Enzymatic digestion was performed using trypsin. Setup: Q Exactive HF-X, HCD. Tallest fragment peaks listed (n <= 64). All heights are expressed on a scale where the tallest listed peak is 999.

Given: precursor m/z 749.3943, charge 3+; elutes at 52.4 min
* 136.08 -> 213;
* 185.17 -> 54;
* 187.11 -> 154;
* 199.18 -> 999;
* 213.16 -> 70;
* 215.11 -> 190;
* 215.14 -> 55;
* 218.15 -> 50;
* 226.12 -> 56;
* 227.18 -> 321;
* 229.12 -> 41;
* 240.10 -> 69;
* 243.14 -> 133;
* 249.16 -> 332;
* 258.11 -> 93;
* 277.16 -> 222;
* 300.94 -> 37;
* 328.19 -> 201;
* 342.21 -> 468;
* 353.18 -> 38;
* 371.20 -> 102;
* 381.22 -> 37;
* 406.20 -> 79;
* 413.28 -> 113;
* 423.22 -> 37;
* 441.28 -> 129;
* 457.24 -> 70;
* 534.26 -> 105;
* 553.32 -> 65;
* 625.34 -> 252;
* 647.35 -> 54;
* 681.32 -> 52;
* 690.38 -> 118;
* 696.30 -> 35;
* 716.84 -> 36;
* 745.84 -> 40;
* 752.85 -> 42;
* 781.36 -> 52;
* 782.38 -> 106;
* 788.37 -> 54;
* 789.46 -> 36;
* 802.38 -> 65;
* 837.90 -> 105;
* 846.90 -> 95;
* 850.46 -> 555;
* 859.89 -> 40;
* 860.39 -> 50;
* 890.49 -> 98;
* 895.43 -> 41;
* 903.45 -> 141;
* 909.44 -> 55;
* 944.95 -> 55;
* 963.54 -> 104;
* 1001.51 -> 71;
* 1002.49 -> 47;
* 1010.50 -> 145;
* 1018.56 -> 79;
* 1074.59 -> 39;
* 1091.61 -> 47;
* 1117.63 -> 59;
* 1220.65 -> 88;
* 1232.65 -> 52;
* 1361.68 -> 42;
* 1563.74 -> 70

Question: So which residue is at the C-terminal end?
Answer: Leucine or isoleucine, symbol L/I.

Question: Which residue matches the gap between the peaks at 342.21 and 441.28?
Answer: That is a gap of 99.07, so it matches valine (V) (residue mass 99.07).

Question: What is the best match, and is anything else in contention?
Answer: LIDVLESDEDVQTVHHNVAL - firm, 99%

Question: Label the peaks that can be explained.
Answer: int VL-CO 185.17; int DV-CO 187.11; a2 199.18; int VL 213.16; int DV 215.11; int LE-CO 215.14; b2 227.18; int ID 229.12; int LE 243.14; y5²⁺ 277.16; int IDV 328.19; b3 342.21; a4 413.28; b4 441.28; int DVLE 457.24; y5 553.32; y6 690.38; y14²⁺ 782.38; y7 789.46; y15-H2O²⁺ 837.90; y15²⁺ 846.90; y8 890.49; y16²⁺ 903.45; y9-NH3 1001.51; y18²⁺ 1010.50; y9 1018.56; y10 1117.63; y11 1232.65; y12 1361.68; y14 1563.74
Likely interfering peptide: YLEQLPQPFYAK, charge 2, m/z 748.90; its peaks: y2 218.15; y3 381.22; b3 406.20; b4 534.26; y5 625.34; b5 647.35; y7 850.46; y8 963.54; y9 1091.61; y10 1220.65